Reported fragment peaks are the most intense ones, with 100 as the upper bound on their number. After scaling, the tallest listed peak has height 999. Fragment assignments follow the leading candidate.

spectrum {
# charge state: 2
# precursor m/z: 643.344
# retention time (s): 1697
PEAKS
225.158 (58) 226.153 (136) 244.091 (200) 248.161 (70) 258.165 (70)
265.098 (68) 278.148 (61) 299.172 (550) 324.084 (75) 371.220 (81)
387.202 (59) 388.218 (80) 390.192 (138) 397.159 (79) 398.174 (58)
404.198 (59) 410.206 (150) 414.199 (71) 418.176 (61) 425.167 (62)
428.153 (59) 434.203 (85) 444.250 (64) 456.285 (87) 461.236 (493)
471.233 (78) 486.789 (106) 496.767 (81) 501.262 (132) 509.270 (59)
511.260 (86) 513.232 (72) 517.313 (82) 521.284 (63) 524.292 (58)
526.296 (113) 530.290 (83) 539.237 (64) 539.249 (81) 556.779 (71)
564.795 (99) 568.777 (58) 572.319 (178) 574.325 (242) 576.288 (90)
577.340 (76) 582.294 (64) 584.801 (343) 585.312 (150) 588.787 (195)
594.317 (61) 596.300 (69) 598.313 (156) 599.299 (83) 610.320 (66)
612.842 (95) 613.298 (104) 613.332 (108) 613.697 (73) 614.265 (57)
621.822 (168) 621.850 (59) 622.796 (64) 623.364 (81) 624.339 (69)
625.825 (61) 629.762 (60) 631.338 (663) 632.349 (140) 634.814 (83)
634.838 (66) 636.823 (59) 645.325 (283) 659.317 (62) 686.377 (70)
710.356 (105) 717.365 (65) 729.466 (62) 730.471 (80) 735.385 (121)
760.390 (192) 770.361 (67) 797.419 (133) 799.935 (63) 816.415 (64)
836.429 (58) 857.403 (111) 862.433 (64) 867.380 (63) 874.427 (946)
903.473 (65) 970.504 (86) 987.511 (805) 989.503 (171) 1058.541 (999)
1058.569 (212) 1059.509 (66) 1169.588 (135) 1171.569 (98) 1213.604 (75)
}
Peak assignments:
244.09	int NE
299.17	b3+
390.19	y3+
414.20	int LNEG
461.24	y4+
509.27	b5-NH3+
526.30	b5+
574.33	y5+
584.80	y11-H2O++
613.33	y6-H2O+
631.34	y6+
634.84	prec-NH3++
760.39	y7+
857.40	y8-NH3+
874.43	y8+
987.51	y9+
1058.54	y10+
1169.59	y11-NH3+
Assignment: VQALNEGLAQDK (confidence 0.99)
PTMs: none
Monoisotopic mass: 1284.6674 Da
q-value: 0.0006
Measured neutral mass: 1284.673 Da
Residues whose order the peaks leave open: V1-Q2, Q10-K12

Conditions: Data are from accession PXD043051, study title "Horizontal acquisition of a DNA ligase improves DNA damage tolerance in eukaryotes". The sample material stems from Adineta vaga. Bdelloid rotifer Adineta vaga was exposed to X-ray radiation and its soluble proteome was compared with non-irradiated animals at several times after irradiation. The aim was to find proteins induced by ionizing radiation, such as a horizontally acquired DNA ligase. Recorded for this sample: material: whole animal soluble protein extract. The enzyme used for digestion was trypsin. The experiment used timsTOF Pro as its mass spectrometer.